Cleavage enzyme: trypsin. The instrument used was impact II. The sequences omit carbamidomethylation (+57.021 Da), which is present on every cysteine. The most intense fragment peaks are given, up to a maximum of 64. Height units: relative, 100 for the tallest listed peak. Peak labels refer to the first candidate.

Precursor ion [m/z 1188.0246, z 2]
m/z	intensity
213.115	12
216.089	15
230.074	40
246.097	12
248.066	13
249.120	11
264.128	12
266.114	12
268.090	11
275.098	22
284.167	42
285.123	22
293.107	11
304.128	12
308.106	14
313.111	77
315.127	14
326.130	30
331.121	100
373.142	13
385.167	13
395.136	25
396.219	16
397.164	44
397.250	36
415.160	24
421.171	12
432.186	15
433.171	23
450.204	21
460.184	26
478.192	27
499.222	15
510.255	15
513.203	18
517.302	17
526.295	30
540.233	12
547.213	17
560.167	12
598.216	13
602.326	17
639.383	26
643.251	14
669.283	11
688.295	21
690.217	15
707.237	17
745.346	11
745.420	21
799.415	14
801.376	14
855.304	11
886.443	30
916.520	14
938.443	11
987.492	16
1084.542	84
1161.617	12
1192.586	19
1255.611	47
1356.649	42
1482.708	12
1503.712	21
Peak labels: 284.17 [y2+], 397.25 [y3+], 526.30 [y4+], 639.38 [y5+], 799.42 [y6+], 886.44 [y7+], 987.49 [y8+], 1084.54 [y9+], 1255.61 [y11+], 1356.65 [y12+], 1503.71 [y13+], 230.07 [b2+], 331.12 [b3+], 478.19 [b4+], 313.11 [b3-H2O+], 460.18 [b4-H2O+], 547.21 [b5-H2O+], 707.24 [b6-H2O+], 855.30 [b7-NH3+], 249.12 [int(TF)], 308.11 [int(CF)], 395.14 [int(FSC)], 688.30 [int(PTSCLE)]
Best hit: DNTFSCFFTGNPTSCLELHK, probability 99%
Mods: only the fixed ones
Precursor mass error: -0.5 ppm
Matched intensity: 54%
Cleavages seen: 14 of 19
Precursor neutral mass: 2374.035 Da
Order taken from the database: D1-N2, S5-F7, G10-N11, H19-K20